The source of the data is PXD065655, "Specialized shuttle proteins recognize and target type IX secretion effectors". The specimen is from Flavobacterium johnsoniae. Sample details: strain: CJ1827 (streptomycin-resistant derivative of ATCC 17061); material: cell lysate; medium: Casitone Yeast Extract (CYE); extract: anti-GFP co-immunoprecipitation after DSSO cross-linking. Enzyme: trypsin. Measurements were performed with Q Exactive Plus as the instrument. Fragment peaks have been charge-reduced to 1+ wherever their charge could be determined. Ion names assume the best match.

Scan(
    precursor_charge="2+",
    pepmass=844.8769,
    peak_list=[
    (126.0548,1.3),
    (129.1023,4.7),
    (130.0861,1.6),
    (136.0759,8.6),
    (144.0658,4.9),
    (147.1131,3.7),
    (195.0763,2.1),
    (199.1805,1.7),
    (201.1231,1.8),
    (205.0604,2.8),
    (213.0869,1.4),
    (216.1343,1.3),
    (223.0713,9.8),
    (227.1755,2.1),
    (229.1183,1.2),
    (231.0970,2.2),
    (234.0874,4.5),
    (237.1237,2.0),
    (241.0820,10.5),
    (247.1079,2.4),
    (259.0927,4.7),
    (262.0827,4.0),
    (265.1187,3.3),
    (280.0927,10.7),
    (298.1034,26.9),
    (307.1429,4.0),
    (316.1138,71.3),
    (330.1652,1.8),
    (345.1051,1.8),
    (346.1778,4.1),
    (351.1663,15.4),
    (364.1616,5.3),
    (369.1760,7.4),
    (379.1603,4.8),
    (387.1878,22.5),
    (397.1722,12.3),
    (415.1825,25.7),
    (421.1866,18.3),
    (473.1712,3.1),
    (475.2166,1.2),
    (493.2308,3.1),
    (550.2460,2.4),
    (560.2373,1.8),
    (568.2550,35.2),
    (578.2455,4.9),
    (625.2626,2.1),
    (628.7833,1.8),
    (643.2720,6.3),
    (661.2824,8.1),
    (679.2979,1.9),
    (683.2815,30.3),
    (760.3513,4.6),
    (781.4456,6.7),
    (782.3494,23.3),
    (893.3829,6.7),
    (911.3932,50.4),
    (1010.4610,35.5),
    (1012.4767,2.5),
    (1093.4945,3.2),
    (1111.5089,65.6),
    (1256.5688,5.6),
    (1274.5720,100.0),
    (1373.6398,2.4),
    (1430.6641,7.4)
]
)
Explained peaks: 129.1023: y1-H2O, 130.0861: y1-NH3, 136.0759: immonium Y, 144.0658: a1, 147.1131: y1, 201.1231: int. TV, 229.1183: int. VE, 231.0970: a2, 237.1237: int. YT-CO, 241.0820: b2-H2O, 247.1079: int. YT-H2O, 259.0927: b2, 265.1187: int. YT, 298.1034: b3-H2O, 307.1429: y2, 316.1138: b3, 330.1652: int. TVE, 364.1616: y3, 387.1878: a4, 397.1722: b4-H2O, 415.1825: b4, 421.1866: y4, 493.2308: int. YTVE, 560.2373: b5-H2O, 568.2550: y5, 578.2455: b5, 628.7833: y11-H2O^2+, 661.2824: b6-H2O, 679.2979: b6, 683.2815: y6, 760.3513: b7-H2O, 782.3494: y7, 893.3829: y8-H2O, 911.3932: y8, 1010.4610: y9, 1093.4945: y10-H2O, 1111.5089: y10, 1256.5688: y11-H2O, 1274.5720: y11, 1373.6398: y12, 1430.6641: y13
Rank 1: (ac)-ESGVYTVEVDFGGC(cam)K
P(correct): 0.80
Precursor neutral mass: 1687.739 Da